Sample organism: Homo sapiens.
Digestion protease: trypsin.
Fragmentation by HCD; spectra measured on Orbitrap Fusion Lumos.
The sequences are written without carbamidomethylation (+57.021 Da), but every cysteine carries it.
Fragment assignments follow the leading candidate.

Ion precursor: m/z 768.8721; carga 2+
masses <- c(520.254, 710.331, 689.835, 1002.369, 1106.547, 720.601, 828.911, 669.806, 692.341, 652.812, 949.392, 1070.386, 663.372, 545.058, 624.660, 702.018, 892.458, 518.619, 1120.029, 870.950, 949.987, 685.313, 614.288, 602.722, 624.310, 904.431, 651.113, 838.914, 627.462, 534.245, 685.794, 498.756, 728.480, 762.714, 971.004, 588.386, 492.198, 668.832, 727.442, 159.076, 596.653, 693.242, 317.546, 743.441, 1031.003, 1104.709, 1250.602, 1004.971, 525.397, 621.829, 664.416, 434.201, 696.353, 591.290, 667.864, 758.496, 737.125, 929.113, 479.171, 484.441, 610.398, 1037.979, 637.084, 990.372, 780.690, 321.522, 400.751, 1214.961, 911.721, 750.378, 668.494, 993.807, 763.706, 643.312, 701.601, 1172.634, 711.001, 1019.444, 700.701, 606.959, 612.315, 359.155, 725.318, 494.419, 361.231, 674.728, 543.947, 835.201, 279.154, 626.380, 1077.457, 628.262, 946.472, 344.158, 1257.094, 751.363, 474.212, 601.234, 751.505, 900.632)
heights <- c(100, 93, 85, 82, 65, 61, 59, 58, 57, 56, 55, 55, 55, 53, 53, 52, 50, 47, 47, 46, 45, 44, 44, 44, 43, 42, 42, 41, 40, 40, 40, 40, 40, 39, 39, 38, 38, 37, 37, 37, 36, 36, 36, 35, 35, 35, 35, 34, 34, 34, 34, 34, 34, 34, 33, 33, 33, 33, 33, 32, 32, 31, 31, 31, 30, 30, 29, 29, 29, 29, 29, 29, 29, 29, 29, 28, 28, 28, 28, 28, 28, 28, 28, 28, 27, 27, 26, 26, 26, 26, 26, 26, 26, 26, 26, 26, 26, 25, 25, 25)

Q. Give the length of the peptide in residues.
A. 14 residues in total.

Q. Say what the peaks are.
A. 520.254: y3 +CK[+114.0429]V, 591.290: y4 +A, 692.341: y5 +T, 892.458: y7 +SL, 1106.547: y9 +DV, 1250.602: y11 +GS, 689.835: y12(2+) +Q, 159.076: b2 +SA, 344.158: b4 +QG, 710.331: b13(2+), 628.262: b7-NH3

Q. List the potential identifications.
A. SAQGSDVSLTACK[+114.0429]V 0.99

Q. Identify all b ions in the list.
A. b2, b4 and b13.

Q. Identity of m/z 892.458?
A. m/z: 892.458 | Ion: y7 | Description: the last 7 residues (SLTACKV), charge 1+